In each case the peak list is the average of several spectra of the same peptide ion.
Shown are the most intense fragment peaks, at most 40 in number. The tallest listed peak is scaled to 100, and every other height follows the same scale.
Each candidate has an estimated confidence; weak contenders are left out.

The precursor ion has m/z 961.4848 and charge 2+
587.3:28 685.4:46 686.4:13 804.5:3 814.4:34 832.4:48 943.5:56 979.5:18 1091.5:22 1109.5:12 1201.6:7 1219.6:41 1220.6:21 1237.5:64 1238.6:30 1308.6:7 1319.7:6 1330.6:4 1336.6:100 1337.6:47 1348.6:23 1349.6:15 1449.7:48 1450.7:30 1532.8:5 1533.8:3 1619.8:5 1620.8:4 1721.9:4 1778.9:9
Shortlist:
1. (itraq4)-GTGITEEFEEVPVQSR: 99%
Mods: an iTRAQ 4-plex tag on the N-terminus | Elemental formula: C80[13C]3H132N21[15N]O30 | Monoisotopic mass: 1920.9551 Da | Intensity explained: 93% | Protein match: Photosystem II stability/assembly factor HCF136, chloroplastic (HCF136, O82660) | Taxon: Arabidopsis thaliana
Marked peaks:
587.3 28 unassigned
685.4 46 y6
686.4 13 y6 isotope
804.5 3 a7
814.4 34 y7
832.4 48 b7
943.5 56 y8
979.5 18 b8
1091.5 22 b9-NH3
1109.5 12 unassigned
1201.6 7 y10-H2O
1219.6 41 y10
1220.6 21 y10 isotope
1237.5 64 b10
1238.6 30 b10 isotope
1308.6 7 a11
1319.7 6 b11-NH3
1330.6 4 y11-H2O
1336.6 100 b11
1337.6 47 b11 isotope
1348.6 23 y11
1349.6 15 y11 isotope
1449.7 48 y12
1450.7 30 y12 isotope
1532.8 5 b13
1533.8 3 b13 isotope
1619.8 5 y14
1620.8 4 y14 isotope
1721.9 4 unassigned
1778.9 9 unassigned

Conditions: The sample comes from Arabidopsis thaliana. MS/MS fragmentation: CID. Fragments were measured at unit resolution, so match them within 0.5 m/z.